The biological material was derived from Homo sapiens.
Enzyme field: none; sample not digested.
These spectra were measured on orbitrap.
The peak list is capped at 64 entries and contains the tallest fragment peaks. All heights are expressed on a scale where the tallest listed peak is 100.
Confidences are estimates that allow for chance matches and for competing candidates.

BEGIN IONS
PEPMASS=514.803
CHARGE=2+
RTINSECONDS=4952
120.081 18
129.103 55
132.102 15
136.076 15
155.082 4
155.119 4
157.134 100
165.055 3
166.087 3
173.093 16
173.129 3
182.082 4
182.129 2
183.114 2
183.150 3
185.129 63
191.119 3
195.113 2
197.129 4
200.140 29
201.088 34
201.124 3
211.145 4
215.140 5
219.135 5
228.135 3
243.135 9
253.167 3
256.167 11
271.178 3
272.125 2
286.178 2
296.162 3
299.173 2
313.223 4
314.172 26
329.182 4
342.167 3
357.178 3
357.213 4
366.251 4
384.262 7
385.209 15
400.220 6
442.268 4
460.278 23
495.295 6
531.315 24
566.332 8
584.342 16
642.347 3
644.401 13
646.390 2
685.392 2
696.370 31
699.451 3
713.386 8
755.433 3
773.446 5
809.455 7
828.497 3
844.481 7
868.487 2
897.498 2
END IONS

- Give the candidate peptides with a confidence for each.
  ALAEIAKAEL, 0.99

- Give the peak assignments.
  132.102 = y1+, 157.134 = a2+, 173.093 = int(AE-CO), 185.129 = b2+, 200.140 = int(AK), 201.088 = int(AE), 243.135 = y2-H2O+, 256.167 = b3+, 271.178 = int(AKA), 313.223 = int(IAK), 314.172 = y3-H2O+, 329.182 = int(KAE), 357.213 = a4+, 384.262 = int(IAKA), 385.209 = b4+, 400.220 = int(AKAE), 442.268 = y4-H2O+, 460.278 = y4+, 531.315 = y5+, 644.401 = y6+, 755.433 = y7-H2O+, 773.446 = y7+, 844.481 = y8+

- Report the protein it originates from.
  Splicing factor, proline- and glutamine-rich (SFPQ, P23246), residues 343 to 352.

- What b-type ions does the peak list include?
  b2, b3 and b4.

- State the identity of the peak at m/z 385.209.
  Assignment for m/z 385.209: b4+, i.e. the first 4 residues (ALAE), charge 1+.

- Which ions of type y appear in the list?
  y1, y4, y5, y6, y7 and y8.